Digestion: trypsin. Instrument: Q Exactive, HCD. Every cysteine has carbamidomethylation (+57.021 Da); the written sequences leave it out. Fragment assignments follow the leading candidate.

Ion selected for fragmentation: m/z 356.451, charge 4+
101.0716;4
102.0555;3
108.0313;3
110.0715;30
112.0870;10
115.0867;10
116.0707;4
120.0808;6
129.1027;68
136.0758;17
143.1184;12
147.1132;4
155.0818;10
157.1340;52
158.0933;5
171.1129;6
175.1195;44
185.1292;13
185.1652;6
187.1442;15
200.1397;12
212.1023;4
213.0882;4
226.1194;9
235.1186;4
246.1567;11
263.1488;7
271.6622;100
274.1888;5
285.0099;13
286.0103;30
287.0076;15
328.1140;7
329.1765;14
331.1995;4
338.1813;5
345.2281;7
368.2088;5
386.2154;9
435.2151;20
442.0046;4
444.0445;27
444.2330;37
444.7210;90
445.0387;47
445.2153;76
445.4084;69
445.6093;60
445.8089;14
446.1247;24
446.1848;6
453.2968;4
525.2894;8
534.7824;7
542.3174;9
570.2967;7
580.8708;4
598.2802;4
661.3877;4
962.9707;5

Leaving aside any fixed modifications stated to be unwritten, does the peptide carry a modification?
None to report.

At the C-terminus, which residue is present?
That is arginine (R).

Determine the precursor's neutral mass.
First m/z − 1.00728, then × 4: 1421.775 Da.

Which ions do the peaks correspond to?
175.12 y1 +R, 542.32 y4 +PNR, 271.66 y4(2+), 329.18 y5(2+) +D, 435.22 y7(2+) +PD, 534.78 y9(2+) +AK, 570.30 y10(2+) +A, 185.13 b2 +AL, 158.09 y1-NH3, 525.29 y4-NH3, 263.15 y4-NH3(2+), 157.13 a2, 328.11 internal PDD, 112.09 immonium R-NH3

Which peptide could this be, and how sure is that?
ALVAAKPDDPNRR
Probability correct: 0.99